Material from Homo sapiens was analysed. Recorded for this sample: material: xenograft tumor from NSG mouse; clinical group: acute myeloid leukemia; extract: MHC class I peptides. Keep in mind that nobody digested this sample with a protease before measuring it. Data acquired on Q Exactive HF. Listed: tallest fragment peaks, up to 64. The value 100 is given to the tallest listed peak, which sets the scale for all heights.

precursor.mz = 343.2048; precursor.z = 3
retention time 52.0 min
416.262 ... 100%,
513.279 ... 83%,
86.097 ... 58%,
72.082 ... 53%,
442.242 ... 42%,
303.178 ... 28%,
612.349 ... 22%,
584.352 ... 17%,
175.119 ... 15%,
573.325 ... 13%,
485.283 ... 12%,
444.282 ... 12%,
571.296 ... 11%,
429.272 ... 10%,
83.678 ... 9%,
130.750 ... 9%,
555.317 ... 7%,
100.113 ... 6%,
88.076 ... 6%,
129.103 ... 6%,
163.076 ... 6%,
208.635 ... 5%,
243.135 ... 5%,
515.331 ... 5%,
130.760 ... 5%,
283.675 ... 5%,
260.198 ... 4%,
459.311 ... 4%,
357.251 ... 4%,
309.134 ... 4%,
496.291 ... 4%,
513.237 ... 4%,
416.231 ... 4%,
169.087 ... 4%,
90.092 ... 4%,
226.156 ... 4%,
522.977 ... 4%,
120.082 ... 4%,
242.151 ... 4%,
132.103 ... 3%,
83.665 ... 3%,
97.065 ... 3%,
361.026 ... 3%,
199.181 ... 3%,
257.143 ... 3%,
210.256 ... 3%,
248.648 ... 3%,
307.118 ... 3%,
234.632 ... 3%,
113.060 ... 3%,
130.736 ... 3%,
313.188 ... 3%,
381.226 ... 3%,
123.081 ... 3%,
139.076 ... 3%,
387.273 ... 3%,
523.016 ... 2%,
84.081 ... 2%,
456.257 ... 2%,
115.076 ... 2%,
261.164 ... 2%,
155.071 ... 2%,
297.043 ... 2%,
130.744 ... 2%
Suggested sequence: GRLDAVLQR
How sure: very strong, 98%
Alternatives: none
Formula: C43H78N16O13
Calculated monoisotopic mass: 1026.5934 Da
Share of listed intensity explained: 67%
Bond coverage: 5 of 8
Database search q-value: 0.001
Protein's organism: Homo sapiens
Measured neutral mass: 1026.593 Da
Stretches of unproven order: G1-D4
Labelled peaks: y3 416.26; b5 513.28; imm L/I 86.10; imm V 72.08; b4 442.24; y2 303.18; b6 612.35; a6 584.35; y1 175.12; a5 485.28; y3²⁺ 208.64; y4 515.33; LQ internal 242.15; b5²⁺ 257.14; RLDA internal 456.26